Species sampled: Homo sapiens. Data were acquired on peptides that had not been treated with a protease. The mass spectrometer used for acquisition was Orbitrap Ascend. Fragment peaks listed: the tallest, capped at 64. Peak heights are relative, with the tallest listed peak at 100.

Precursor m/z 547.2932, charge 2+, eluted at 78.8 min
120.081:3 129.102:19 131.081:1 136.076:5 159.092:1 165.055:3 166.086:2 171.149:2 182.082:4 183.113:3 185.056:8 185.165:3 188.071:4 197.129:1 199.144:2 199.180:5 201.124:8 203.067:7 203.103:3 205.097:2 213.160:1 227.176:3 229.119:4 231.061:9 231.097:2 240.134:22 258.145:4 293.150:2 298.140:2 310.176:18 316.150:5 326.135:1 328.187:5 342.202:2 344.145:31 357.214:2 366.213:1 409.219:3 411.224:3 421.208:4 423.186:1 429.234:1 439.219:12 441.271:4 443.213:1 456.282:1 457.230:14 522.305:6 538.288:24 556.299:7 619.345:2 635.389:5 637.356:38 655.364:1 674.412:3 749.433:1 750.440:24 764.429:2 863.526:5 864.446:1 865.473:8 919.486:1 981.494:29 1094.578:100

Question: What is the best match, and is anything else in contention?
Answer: DDLLVVEKY
Match probability: 99%

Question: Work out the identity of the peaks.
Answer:
136.076 → imm. Y
171.149 → int. VV-CO
182.082 → y1
185.165 → int. LV-CO
199.144 → int. VV
199.180 → int. LL-CO
203.067 → a2
213.160 → int. LV
227.176 → int. LL
231.061 → b2
240.134 → int. EK-H2O
258.145 → int. EK
293.150 → y2-NH3
310.176 → y2
316.150 → a3
326.135 → b3-H2O
328.187 → int. VVE
342.202 → int. DLL
344.145 → b3
357.214 → int. VEK
421.208 → y3-H2O
429.234 → a4
439.219 → y3
441.271 → int. DLLV
456.282 → int. VVEK
457.230 → b4
538.288 → y4
556.299 → b5
619.345 → y5-H2O
637.356 → y5
655.364 → b6
750.440 → y6
863.526 → y7
Apparently also in the isolation window: EVTELLARY (2+, m/z 547.30): b2 229.119, y3 409.219, y4 522.305, y5 635.389, y6 764.429, y7 865.473